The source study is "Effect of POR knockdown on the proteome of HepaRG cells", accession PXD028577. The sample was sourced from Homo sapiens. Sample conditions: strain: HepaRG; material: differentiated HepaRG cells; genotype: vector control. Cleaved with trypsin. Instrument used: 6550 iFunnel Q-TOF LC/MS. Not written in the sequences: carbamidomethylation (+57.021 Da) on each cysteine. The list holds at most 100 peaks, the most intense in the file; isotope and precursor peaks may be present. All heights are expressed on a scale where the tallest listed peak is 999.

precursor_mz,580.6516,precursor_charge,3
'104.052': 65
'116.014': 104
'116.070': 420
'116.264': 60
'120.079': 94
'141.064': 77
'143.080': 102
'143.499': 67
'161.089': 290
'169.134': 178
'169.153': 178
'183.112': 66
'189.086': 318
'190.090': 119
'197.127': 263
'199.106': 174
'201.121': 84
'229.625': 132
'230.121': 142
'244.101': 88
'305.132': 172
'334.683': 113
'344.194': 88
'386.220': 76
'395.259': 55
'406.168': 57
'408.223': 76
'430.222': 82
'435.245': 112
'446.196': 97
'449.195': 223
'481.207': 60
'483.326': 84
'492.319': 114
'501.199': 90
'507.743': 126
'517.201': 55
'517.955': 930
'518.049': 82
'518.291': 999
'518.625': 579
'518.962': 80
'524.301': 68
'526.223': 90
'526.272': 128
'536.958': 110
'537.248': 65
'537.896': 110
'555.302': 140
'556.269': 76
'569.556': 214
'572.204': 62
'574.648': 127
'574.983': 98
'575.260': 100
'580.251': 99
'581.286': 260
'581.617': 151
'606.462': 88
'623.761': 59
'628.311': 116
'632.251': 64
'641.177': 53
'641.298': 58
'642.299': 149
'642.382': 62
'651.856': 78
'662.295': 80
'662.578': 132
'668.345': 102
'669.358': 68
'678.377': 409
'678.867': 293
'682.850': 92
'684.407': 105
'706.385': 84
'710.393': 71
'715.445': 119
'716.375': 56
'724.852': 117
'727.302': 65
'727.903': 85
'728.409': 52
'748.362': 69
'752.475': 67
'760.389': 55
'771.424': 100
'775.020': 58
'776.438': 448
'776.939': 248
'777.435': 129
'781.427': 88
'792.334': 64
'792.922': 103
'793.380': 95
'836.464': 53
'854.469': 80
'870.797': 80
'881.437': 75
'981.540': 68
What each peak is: 668.345 = y5; 334.683 = y5^2; 781.427 = y6; 981.540 = y8; 678.377 = y12^2; 727.903 = y13^2; 776.438 = y14^2; 517.955 = y14^3; 189.086 = b2; 537.248 = y4-18; 669.358 = y12-18^2; 628.311 = b7-18; 854.469 = b9-18; 161.089 = a2; 574.648 = p-18^3; 344.194 = int PVF; 120.079 = imm. F; 518.291 = y14^3 M+1; 518.625 = y14^3 M+2; 518.962 = y14^3 M+3; 574.983 = p-18^3 M+1; 728.409 = y13^2 M+1; 776.939 = y14^2 M+1; 777.435 = y14^2 M+2
Putative IDs:
  STPVFGGILSLINEHR	near certain, 99%
Calculated mass: 1738.9366 Da; Intensity explained: 41%; Bonds covered: 6 of 15; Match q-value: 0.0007; Taxon: Homo sapiens; Neutral mass: 1738.933 Da